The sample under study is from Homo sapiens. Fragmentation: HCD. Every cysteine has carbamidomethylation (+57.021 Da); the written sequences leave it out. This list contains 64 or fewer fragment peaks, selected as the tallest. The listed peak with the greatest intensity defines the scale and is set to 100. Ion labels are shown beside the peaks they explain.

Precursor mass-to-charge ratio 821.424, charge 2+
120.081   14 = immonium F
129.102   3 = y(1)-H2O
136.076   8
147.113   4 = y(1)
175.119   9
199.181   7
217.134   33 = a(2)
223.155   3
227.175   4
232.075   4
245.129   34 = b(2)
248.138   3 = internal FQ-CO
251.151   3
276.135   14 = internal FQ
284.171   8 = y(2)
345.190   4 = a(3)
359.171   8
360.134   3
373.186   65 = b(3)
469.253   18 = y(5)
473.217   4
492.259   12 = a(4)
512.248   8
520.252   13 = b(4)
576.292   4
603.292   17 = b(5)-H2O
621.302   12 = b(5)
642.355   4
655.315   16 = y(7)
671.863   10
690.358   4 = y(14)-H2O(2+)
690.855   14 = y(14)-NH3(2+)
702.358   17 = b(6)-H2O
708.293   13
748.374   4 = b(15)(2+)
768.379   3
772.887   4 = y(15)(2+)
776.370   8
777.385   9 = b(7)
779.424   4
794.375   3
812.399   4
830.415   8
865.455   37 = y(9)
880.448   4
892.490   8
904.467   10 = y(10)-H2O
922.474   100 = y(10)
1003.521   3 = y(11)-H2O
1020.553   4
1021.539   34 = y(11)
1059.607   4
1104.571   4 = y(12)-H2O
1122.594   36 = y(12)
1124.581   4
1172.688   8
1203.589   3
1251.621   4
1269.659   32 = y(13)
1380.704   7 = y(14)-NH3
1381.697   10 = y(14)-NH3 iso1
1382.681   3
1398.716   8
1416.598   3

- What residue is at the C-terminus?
  Lysine (K).

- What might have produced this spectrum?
  #1 PFQFTVGPLGEGGAHK (99%)

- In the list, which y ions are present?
  y1, y2, y5, y7, y9, y10, y11, y12, y13 and y15.

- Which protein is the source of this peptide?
  Filamin-A (FLNA, P21333), residues 2225 to 2240; the same sequence is also encoded elsewhere (other genes: 2).